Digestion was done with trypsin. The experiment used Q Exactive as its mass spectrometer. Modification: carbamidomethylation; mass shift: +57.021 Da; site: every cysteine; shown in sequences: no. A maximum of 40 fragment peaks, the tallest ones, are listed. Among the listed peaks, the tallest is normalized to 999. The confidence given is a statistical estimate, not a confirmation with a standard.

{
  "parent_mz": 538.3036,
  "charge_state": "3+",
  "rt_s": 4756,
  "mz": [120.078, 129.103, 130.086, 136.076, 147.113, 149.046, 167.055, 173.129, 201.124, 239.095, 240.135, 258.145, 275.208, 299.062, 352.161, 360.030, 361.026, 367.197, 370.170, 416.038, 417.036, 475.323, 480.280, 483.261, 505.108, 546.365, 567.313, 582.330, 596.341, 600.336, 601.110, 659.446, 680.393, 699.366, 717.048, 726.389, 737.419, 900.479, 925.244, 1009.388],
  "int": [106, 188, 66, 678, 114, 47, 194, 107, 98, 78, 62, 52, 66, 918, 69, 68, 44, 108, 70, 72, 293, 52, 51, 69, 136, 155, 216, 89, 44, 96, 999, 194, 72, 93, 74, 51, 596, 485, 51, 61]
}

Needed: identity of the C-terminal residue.
K = lysine.

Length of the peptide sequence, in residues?
It has 16 residues.

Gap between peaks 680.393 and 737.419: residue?
The separation is 57.026, consistent with glycine (G) at residue mass 57.021.

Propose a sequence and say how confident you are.
VSAATGIIYGLSLGYK [99%]

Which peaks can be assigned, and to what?
129.10: y1-H2O+; 130.09: y1-NH3+; 136.08: Y immonium; 147.11: y1+; 240.14: b3-H2O+; 258.15: b3+; 367.20: y3+; 480.28: y4+; 567.31: y5+; 582.33: b7-H2O+; 600.34: b7+; 680.39: y6+; 737.42: y7+; 900.48: y8+

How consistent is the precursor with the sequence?
The deviation from the calculated m/z of 538.3030 is +1.1 ppm.